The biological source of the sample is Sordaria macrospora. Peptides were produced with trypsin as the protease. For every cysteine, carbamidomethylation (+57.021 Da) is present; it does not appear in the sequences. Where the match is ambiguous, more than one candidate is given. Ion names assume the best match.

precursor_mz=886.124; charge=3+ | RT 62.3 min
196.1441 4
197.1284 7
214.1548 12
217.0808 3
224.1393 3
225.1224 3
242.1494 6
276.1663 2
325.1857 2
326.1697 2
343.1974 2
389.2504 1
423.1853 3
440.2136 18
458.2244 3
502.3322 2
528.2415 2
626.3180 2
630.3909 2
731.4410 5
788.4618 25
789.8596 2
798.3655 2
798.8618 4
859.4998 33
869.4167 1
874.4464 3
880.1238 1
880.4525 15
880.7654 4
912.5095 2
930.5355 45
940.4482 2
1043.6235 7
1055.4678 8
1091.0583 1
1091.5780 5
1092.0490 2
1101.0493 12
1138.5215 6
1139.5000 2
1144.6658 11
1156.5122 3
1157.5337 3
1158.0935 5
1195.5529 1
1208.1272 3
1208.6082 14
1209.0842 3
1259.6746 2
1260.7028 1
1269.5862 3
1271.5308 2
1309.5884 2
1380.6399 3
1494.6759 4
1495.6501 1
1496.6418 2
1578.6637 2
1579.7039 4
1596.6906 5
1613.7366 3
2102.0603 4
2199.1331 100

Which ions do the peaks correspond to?
214.1548 [a2], 217.0808 [internal TD], 224.1393 [b2-H2O], 225.1224 [b2-NH3], 242.1494 [b2], 276.1663 [y2], 325.1857 [b3-H2O], 326.1697 [b3-NH3], 343.1974 [b3], 389.2504 [y3], 440.2136 [b4-H2O], 458.2244 [b4], 502.3322 [y4], 630.3909 [y5], 731.4410 [y6], 788.4618 [y7], 798.3655 [b15-H2O²⁺], 798.8618 [b15-NH3²⁺], 859.4998 [y8], 880.1238 [precursor-H2O³⁺], 880.4525 [precursor-NH3³⁺], 930.5355 [y9], 1043.6235 [y10], 1091.0583 [y21-H2O²⁺], 1144.6658 [y11], 1195.5529 [b11-NH3], 1309.5884 [b12-NH3], 1380.6399 [b13-NH3], 1494.6759 [b14-H2O], 1613.7366 [b15], 2199.1331 [y21]

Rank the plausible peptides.
QLTDPGSIRDENADTIAAGTQLLTR
Posterior probability: 0.99

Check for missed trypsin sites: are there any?
1 (after R9).

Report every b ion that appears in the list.
b2, b3, b4 and b15.